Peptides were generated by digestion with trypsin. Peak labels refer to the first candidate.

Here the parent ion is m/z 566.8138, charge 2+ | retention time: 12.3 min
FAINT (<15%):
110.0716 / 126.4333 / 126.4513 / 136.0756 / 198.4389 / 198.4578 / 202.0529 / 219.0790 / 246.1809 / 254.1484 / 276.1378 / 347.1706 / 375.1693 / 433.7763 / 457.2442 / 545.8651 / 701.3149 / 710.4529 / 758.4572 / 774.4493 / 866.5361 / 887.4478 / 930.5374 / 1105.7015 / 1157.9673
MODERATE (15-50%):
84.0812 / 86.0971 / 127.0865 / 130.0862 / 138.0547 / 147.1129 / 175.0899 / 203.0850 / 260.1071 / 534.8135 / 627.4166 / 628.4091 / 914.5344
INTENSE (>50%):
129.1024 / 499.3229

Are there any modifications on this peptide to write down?
Yes, modified as follows: oxidation on M5.

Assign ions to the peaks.
  147.1129 y1 +K
  246.1809 y2 +V
  499.3229 y5 +PGV
  627.4166 y6 +K
  774.4493 y7 +M[Oxidation]
  930.5374 y9 +GV
  203.0850 b2 +AM
  260.1071 b3 +G
  887.4478 b9
  129.1024 y1-H2O
  130.0862 y1-NH3
  710.4529 y7-CH4SO
  175.0899 a2
  534.8135 parent-CH4SO²⁺
  254.1484 internal PGV
  84.0812 Imm-K-NH3

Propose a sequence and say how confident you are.
AMGVM[Oxidation]KPGVVK (fairly high, 90%); or AM[Oxidation]GVMKPGVVK (very low, 5%)
The fragments leave the site open.

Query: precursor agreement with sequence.
theoretical_mz=566.8145; error=-1.2 ppm.

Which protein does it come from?
glucan endo-1,3-beta-D-glucosidase (SMACR_03868, A0A8S8ZQ42), residues 380 to 390.

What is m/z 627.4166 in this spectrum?
The peak at m/z 627.4166 belongs to y6, i.e. the last 6 residues (KPGVVK), charge 1+.